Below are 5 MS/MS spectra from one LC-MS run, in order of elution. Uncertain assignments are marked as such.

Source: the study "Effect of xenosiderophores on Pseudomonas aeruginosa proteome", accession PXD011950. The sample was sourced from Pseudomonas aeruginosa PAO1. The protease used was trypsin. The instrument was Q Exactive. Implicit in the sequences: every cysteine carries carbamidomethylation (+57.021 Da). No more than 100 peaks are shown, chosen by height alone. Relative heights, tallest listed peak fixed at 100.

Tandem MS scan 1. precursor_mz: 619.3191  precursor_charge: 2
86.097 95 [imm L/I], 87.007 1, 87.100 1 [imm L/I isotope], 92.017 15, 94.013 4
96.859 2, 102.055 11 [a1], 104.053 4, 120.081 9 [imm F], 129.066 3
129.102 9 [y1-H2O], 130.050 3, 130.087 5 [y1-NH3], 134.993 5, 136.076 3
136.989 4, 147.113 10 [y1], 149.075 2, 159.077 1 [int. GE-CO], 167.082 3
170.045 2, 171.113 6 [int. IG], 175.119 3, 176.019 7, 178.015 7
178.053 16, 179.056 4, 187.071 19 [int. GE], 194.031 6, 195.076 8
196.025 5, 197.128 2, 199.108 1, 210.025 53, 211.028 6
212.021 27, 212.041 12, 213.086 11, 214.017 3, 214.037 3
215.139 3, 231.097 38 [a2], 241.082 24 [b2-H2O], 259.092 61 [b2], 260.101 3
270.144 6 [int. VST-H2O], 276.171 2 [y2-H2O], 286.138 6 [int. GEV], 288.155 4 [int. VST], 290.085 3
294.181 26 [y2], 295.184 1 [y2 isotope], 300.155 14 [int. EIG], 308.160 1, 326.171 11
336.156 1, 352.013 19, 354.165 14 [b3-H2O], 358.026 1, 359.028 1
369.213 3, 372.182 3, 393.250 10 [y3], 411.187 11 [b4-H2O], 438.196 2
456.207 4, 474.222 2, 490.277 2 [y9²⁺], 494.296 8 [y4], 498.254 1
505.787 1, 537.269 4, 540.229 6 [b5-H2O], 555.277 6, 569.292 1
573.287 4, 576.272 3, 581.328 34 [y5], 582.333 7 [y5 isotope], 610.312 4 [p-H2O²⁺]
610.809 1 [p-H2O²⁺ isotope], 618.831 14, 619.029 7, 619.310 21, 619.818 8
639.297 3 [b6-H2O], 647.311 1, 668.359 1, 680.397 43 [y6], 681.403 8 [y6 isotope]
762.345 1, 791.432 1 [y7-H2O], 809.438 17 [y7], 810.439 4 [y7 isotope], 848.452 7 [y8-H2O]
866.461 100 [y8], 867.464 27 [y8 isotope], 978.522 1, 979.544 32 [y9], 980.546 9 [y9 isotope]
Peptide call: EEIGEVSTVFK
Chance of being right: 0.99
PTMs: none

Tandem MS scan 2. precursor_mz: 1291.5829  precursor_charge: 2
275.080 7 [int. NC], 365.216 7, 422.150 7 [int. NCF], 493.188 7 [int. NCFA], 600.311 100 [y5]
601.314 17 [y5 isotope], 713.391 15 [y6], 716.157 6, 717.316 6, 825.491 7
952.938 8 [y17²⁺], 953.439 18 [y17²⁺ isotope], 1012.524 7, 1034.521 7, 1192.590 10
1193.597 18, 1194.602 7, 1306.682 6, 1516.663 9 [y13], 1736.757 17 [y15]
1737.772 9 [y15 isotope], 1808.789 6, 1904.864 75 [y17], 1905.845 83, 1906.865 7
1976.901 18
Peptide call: AINCFAPAGYNTCGQQDIPQAER selected as M+1
Chance of being right: 0.60

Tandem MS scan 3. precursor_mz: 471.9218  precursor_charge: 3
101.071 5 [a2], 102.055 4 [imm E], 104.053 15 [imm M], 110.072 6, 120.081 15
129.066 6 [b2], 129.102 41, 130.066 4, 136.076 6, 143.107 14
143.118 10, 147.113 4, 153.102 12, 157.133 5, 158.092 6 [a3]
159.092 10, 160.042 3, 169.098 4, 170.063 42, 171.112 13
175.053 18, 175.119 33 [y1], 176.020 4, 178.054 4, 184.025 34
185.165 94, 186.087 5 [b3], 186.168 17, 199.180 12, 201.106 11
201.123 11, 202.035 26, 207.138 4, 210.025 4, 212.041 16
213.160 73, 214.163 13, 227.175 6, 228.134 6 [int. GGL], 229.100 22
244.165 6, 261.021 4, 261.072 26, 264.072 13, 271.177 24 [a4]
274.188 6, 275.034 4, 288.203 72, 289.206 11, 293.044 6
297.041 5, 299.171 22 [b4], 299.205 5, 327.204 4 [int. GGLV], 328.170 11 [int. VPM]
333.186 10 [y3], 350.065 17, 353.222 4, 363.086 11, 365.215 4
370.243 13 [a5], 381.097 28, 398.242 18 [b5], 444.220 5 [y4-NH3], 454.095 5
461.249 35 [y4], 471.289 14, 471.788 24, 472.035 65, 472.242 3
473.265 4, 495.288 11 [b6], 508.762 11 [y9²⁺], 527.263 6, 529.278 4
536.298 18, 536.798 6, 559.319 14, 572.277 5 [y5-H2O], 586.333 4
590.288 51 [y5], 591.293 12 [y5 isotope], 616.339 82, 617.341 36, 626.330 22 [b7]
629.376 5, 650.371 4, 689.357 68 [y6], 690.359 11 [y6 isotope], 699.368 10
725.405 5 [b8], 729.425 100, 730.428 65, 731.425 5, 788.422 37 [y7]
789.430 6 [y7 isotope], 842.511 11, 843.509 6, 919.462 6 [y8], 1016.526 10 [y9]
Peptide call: AGGLVPMVVEQSAR
Chance of being right: 0.99
PTMs: none

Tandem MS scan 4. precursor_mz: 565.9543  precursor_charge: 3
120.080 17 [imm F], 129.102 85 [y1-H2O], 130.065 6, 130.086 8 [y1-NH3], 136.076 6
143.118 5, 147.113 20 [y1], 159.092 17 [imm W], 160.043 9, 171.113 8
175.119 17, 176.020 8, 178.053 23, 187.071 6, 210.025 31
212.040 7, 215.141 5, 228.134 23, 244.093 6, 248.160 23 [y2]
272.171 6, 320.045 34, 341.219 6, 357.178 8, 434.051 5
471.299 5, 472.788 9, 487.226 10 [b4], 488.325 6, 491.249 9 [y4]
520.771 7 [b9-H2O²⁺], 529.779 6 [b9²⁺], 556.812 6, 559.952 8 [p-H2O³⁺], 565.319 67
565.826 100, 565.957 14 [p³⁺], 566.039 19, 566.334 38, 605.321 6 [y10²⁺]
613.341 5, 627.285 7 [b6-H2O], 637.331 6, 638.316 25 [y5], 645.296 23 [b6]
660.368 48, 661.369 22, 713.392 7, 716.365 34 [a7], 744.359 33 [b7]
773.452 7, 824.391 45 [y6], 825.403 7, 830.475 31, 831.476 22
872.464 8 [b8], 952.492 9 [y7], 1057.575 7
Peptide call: SRQN[Deamidated]GTVKWFNETK
Chance of being right: 0.98
PTMs: deamidation on N4

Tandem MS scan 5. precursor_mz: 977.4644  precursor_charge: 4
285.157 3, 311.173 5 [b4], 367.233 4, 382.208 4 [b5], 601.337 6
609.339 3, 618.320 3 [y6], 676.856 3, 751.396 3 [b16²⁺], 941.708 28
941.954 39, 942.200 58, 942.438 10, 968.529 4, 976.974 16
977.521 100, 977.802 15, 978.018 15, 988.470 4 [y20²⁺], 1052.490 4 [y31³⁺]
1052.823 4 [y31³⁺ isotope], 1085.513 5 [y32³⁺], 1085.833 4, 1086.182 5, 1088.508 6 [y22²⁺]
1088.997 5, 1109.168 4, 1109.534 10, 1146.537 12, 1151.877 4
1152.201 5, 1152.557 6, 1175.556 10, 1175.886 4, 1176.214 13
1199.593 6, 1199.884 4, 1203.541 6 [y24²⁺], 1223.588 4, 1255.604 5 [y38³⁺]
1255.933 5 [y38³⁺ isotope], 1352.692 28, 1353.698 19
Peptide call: AAPAAAQ[Deamidated]AVAQGHDKLDDEAAGSVEEARAVSADDSDAVAR
Chance of being right: 0.30
Other contenders: AAPAAAQAVAQ[Deamidated]GHDKLDDEAAGSVEEARAVSADDSDAVAR (prob. 0.30); AAPAAAQAVAQGHDKLDDEAAGSVEEARAVSADDSDAVAR selected as M+1 (prob. 0.20)